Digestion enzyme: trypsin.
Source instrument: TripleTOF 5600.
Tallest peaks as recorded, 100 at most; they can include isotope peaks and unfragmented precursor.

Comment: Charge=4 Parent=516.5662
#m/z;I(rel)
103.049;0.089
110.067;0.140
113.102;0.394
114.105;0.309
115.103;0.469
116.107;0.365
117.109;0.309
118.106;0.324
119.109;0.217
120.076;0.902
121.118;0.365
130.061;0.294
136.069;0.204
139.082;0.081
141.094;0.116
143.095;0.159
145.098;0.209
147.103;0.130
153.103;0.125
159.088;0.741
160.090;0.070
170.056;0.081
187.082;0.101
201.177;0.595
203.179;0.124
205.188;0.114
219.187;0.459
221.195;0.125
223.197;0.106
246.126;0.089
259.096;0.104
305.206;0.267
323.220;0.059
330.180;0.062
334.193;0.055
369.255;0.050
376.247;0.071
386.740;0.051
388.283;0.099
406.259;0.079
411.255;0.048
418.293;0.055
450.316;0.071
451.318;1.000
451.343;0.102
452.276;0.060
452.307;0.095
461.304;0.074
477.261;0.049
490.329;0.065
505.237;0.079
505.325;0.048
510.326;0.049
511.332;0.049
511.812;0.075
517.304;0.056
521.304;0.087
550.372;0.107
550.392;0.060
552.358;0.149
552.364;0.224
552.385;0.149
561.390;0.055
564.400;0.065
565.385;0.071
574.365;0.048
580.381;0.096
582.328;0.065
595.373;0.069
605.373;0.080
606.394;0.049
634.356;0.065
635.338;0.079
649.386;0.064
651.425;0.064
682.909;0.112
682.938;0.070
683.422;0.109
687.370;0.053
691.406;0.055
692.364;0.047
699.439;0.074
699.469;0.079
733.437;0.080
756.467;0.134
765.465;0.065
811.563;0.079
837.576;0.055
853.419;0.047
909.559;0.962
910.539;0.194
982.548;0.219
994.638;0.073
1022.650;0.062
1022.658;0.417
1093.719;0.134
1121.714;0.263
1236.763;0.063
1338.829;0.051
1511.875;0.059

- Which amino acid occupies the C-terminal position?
  K, that is, lysine.

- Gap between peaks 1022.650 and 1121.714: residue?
  The gap is 99.064, which matches valine (V), residue mass 99.068.

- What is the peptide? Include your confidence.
  1) [iTRAQ8plex]-K[iTRAQ8plex]GDLVWGFTK[iTRAQ8plex], 99%

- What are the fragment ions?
  113.102 = reporter ion; 114.105 = reporter ion; 115.103 = reporter ion; 116.107 = reporter ion; 117.109 = reporter ion; 118.106 = reporter ion; 119.109 = reporter ion; 121.118 = reporter ion; 369.255 = b1²⁺; 451.318 = y1; 521.304 = y6²⁺; 552.358 = b5-H2O²⁺; 552.364 = y2; 682.909 = b7²⁺; 699.439 = y3; 909.559 = b3; 1022.650 = b4; 1093.719 = a5; 1121.714 = b5; 1511.875 = b8

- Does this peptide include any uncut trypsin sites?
  1: after K1.

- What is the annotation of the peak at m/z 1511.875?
  m/z 1511.875, ion b8, the first 8 residues (KGDLVWGF), charge 1+.

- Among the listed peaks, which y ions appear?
  y1, y2, y3 and y6.

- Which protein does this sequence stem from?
  Enoyl reductase (ER) domain-containing protein (Ahy_A02g009979, A0A445EIN6), residues 95 to 104 (not unique: other genes encoding it, 4).